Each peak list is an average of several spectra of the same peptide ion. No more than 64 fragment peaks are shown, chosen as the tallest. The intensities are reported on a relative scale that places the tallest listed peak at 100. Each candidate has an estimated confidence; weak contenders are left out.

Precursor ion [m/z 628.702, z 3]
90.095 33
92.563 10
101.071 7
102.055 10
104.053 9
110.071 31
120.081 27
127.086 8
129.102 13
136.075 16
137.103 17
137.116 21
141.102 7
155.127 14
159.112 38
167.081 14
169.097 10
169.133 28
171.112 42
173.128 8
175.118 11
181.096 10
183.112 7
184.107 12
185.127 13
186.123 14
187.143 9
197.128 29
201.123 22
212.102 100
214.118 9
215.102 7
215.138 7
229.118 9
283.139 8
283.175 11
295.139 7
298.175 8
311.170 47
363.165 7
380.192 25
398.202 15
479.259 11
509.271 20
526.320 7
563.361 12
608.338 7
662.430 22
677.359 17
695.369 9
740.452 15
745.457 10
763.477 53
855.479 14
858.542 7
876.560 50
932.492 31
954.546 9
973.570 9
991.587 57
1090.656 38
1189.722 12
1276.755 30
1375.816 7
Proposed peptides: {"VPTPNVSVVDLTVR[Label:13C(6)15N(4)]LEK[Label:13C(6)15N(2)]": 0.99}
Mods: a heavy SILAC label on R14 and a heavy SILAC label on K17 | Theoretical neutral mass: 1883.0847 Da | Matched intensity: 43% | Protein match: Glyceraldehyde-3-phosphate dehydrogenase A (gapA, P0A9B2) | Taxon: Escherichia coli
Assigned peaks: 102.055 -> immonium E, 137.116 -> y1-18, 155.127 -> y1, 169.133 -> a2, 197.128 -> b2, 298.175 -> b3, 311.170 -> PNV internal, 398.202 -> PNVS internal, 509.271 -> b5, 563.361 -> y4, 608.338 -> b6, 662.430 -> y5, 677.359 -> b7-18, 695.369 -> b7, 763.477 -> y6, 876.560 -> y7, 973.570 -> y8-18, 991.587 -> y8, 1090.656 -> y9, 1189.722 -> y10, 1276.755 -> y11, 1375.816 -> y12

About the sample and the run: The material is from Escherichia coli. Fragmentation method: HCD.